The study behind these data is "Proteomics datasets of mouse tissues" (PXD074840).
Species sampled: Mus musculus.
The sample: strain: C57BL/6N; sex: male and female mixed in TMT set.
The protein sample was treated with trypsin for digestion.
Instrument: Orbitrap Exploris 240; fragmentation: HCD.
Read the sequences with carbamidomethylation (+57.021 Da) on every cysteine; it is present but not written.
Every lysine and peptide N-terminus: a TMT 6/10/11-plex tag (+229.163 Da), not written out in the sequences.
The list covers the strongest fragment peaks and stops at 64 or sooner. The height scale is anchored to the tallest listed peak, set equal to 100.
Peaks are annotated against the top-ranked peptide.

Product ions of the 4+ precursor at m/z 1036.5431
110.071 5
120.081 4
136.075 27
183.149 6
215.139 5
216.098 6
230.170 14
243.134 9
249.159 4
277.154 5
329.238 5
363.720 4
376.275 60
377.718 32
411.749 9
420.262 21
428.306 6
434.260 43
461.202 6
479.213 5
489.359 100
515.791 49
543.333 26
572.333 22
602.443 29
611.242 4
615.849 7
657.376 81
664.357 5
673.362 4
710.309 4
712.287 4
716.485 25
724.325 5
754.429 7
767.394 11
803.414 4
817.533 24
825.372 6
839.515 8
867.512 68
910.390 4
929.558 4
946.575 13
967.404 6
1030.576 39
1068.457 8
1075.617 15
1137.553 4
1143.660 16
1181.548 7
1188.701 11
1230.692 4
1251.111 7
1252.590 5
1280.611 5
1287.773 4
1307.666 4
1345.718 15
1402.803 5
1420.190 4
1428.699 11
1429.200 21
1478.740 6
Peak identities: {"489.359": "y2", "657.376": "b4", "867.512": "b6", "376.275": "y1", "1030.576": "b7", "602.443": "y3", "136.075": "imm Y", "543.333": "b3", "716.485": "y4", "817.533": "y5", "1429.200": "b25^2 isotope", "1143.660": "b8", "1075.617": "y7", "1345.718": "b10", "230.170": "cleaved tag", "946.575": "y6", "1188.701": "y8", "1428.699": "b25^2", "243.134": "int. EL", "839.515": "a6", "754.429": "b5", "216.098": "int. TN", "428.306": "b2", "277.154": "int. IY", "479.213": "int. YLSD", "329.238": "b1", "110.071": "imm H", "215.139": "int. LT", "1402.803": "y10", "1287.773": "y9", "249.159": "int. IY-28", "1420.190": "b25-17^2", "1230.692": "b9"}
Shortlist:
#1 VVDNPIYLSDMGAALTGAESHELQDVLEETNILK [secure]
Modified residues: only the fixed ones
Calculated mass: 4142.1499 Da
Precursor error: -1.6 ppm
Share of listed intensity explained: 68%
Bond coverage: 20 of 33
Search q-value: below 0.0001
Source protein: Lon protease homolog, mitochondrial (Lonp1, Q8CGK3)
Location: 313-346
Observed mass: 4142.143 Da